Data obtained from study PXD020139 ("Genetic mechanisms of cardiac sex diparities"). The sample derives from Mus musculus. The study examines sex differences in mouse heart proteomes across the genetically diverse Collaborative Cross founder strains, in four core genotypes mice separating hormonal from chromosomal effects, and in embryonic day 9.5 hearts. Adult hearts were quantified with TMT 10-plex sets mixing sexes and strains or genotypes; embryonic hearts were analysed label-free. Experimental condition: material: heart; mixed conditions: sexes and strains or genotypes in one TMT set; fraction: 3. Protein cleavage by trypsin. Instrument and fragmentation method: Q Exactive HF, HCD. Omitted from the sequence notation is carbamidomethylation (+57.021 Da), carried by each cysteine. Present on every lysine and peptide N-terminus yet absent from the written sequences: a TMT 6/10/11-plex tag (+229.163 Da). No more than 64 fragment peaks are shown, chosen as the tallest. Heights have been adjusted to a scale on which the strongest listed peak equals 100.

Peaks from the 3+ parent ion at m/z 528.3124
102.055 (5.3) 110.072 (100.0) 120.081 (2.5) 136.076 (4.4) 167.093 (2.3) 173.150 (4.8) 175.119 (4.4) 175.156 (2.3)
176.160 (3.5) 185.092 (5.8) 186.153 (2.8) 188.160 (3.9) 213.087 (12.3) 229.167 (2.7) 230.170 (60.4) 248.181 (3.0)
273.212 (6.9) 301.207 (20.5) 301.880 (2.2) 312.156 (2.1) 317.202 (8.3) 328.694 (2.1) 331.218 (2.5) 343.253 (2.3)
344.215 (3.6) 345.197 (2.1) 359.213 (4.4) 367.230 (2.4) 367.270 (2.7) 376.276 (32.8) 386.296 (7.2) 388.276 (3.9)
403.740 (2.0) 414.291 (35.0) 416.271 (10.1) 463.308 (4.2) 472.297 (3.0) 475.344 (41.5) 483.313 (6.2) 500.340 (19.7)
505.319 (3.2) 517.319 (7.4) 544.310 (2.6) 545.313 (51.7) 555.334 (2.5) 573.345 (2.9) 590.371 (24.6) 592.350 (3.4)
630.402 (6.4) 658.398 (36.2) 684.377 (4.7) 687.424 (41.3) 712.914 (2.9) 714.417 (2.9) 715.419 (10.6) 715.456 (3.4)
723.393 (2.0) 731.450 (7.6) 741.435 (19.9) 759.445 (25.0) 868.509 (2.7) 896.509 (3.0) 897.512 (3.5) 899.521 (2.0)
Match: SVELTHPDVK (near certain)
Calculated mass: 1581.9132 Da | Precursor error: +1.4 ppm | Source protein: Titin (Ttn, A2ASS6) | Protein positions: 2733-2742 | Taxon: Mus musculus | Stretches of unproven order: none
Labelled peaks: 102.055 (imm. E), 110.072 (imm. H), 185.092 (int. PD-28), 213.087 (int. PD), 230.170 (tag ion), 312.156 (int. PDV), 317.202 (b1), 344.215 (y4(2+)), 376.276 (y1), 388.276 (a2), 403.740 (y5-18(2+)), 416.271 (b2), 475.344 (y2), 517.319 (a3), 545.313 (b3), 573.345 (y3-17), 590.371 (y3), 630.402 (a4), 658.398 (b4), 687.424 (y4), 731.450 (a5), 741.435 (b5-18), 759.445 (b5), 868.509 (a6), 896.509 (b6)